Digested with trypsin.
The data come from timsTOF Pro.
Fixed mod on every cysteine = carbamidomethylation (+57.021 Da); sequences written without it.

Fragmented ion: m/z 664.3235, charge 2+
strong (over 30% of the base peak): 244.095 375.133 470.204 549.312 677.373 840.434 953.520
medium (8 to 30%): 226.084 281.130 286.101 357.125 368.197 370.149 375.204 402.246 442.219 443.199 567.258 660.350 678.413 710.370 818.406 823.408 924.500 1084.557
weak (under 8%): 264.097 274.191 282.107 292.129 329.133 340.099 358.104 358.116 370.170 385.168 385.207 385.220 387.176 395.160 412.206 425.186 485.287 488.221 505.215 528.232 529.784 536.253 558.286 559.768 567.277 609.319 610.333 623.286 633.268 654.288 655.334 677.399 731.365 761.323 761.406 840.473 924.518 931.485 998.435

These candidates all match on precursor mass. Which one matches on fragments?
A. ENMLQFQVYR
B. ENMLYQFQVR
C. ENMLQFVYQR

The answer is ENMLYQFQVR, option B. The b and y ion matches total 6 for A, 10 for B and 6 for C.

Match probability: 99%
Assignments: y6 at 840.43 | y5 at 677.37 | y7 at 953.52 | y4 at 549.31 | b2 at 244.10 | b4-H2O at 470.20 | b3 at 375.13 | y3 at 402.25 | y6-NH3 at 823.41 | y8 at 1084.56 | b3-H2O at 357.13 | b2-H2O at 226.08 | internal YQFQ at 567.26 | y5-NH3 at 660.35 | internal FQV at 375.20 | internal YQ at 292.13 | b4 at 488.22 | b5-H2O at 633.27 | y3-NH3 at 385.22 | precursor-H2O(2+) at 655.33 | b6-H2O at 761.32 | y2 at 274.19 | b3-NH3 at 358.10 | y6-NH3(2+) at 412.21 | internal MLYQ at 536.25